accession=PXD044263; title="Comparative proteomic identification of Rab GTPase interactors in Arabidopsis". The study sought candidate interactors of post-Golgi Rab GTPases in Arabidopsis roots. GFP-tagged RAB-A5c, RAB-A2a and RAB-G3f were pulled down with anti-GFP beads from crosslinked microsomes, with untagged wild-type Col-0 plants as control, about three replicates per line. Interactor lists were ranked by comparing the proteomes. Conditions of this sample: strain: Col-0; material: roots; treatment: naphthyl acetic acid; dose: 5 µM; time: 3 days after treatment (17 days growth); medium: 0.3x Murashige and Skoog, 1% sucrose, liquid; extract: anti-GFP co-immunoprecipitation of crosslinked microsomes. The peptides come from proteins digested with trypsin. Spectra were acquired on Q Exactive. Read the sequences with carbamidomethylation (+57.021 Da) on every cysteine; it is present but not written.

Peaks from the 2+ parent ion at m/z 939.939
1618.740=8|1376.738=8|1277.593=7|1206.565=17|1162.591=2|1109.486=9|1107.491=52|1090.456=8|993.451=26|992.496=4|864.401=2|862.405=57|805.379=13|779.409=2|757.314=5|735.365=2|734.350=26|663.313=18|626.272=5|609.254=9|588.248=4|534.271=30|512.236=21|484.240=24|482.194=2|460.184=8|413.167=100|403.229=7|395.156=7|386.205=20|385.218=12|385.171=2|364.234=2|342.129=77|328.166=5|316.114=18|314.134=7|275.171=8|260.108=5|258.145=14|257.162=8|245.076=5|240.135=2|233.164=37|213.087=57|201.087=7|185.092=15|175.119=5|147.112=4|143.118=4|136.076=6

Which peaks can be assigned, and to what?
413.167 -> int(PDEA), 342.129 -> int(PDE), 213.087 -> int(PD), 862.405 -> y8, 1107.491 -> y10, 233.164 -> a2, 534.271 -> y4, 993.451 -> y9, 734.350 -> y6, 512.236 -> int(PDEAV), 386.205 -> y3-NH3, 316.114 -> int(DEA), 663.313 -> y5, 1206.565 -> y11, 185.092 -> int(PD-CO), 258.145 -> y2-NH3, 805.379 -> y7, 385.218 -> y3-H2O, 275.171 -> y2, 1090.456 -> y10-NH3, 1618.740 -> y15, 257.162 -> y2-H2O, 460.184 -> int(AEMQ), 403.229 -> y3, 1277.593 -> y12, 201.087 -> int(EA), 245.076 -> int(DE), 260.108 -> int(MQ), 147.112 -> y1

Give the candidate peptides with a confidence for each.
FIPDEAVNMGAAEMQQK
Estimated probability: 0.99

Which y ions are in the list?
y1, y2, y3, y4, y5, y6, y7, y8, y9, y10, y11, y12 and y15.

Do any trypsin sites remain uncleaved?
Missed cleavages: none.